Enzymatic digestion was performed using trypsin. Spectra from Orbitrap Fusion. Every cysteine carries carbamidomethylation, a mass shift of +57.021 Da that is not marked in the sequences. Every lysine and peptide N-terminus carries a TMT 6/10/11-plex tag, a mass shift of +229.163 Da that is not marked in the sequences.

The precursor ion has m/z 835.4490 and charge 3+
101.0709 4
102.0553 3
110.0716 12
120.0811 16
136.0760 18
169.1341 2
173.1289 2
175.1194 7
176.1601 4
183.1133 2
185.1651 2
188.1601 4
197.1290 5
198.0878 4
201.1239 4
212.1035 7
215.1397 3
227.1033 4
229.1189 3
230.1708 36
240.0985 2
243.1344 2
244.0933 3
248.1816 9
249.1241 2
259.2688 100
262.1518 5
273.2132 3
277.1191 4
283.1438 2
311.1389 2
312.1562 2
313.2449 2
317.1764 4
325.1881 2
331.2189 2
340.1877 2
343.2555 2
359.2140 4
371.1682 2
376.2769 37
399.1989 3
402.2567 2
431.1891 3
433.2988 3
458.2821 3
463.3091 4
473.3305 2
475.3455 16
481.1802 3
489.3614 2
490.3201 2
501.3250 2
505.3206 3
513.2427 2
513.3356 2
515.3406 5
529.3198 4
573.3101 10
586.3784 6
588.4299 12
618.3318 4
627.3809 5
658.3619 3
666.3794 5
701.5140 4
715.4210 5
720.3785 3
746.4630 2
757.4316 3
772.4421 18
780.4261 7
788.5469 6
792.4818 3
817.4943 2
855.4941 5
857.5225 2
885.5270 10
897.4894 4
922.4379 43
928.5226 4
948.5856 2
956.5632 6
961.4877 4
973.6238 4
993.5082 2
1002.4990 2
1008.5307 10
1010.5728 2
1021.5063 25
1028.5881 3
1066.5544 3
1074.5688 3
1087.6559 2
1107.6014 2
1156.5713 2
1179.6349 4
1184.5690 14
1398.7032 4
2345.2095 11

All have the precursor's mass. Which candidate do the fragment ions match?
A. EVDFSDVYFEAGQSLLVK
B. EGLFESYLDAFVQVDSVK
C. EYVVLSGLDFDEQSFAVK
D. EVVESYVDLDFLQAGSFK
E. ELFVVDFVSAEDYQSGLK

A, EVDFSDVYFEAGQSLLVK. A count of matched b and y ions gives 13 for A, 4 for B, 3 for C, 3 for D and 4 for E.

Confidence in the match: 99%
Peak assignments:
101.0709	Imm-Q
102.0553	Imm-E
120.0811	Imm-F
136.0760	Imm-Y
230.1708	intact tag
331.2189	a1
359.2140	b1
376.2769	y1
458.2821	b2
475.3455	y2
573.3101	b3
588.4299	y3
701.5140	y4
720.3785	b4
788.5469	y5
922.4379	b6
973.6238	y7
993.5082	a7
1021.5063	b7
1156.5713	a8
1184.5690	b8